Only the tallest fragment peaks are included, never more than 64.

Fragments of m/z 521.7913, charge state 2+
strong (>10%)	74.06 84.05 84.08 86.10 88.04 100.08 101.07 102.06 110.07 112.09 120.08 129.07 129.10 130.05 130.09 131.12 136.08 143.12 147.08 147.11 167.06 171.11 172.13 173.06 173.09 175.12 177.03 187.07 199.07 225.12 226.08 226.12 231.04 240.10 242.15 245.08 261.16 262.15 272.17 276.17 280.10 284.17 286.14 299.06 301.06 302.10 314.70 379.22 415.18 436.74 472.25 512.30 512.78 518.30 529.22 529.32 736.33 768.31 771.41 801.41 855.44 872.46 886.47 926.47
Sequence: VATVREDPR
P(correct): 0.95
PTMs: none; Precursor mass error: +10.9 ppm; Cleavages seen: 4 of 8; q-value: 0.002; Organism: Homo sapiens; Residues the ladder does not order: T3-D7
Peak labels: imm. T at 74.06 | imm. E-H2O at 84.05 | imm. D at 88.04 | imm. E at 102.06 | imm. R-NH3 at 112.09 | a2 at 143.12 | b2 at 171.11 | y1 at 175.12 | y2 at 272.17 | y7++ at 436.74 | y8++ at 472.25 | parent-H2O++ at 512.78 | b7 at 771.41 | y7-NH3 at 855.44 | y7 at 872.46 | y8-NH3 at 926.47

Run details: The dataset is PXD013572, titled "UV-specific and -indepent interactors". The sample derives from Homo sapiens. The sample: strain: U2OS Flp-In/T-REx; material: cells, chromatin-enriched fraction; treatment: UV-C irradiation; dose: 20 J/m2; time: 1 h after UV; medium: DMEM with 10% fetal bovine serum. Enzyme used for proteolysis: trypsin. Tandem mass spectra were obtained on Q Exactive by means of HCD fragmentation.